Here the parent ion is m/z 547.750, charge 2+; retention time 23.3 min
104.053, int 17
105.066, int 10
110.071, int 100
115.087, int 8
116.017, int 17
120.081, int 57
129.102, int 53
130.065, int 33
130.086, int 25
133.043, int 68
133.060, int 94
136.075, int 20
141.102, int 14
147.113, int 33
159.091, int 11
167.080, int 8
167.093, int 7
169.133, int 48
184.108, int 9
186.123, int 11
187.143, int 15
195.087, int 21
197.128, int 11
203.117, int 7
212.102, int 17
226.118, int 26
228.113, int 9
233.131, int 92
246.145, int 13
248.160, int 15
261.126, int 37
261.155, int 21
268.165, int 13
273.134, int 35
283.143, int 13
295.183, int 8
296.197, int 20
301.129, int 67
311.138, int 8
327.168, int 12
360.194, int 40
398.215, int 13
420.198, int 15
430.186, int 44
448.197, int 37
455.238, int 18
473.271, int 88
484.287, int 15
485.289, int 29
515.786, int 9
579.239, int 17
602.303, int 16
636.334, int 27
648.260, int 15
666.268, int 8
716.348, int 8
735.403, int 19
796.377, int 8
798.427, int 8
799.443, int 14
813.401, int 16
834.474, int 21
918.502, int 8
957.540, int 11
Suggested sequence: no peptide assigned

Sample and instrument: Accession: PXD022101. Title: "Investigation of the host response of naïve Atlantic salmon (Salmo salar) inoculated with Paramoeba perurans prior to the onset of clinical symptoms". The sample was prepared from Salmo salar. Experimental condition: material: blood serum. Protease: trypsin. Tandem mass spectra were obtained on Q Exactive by means of HCD fragmentation.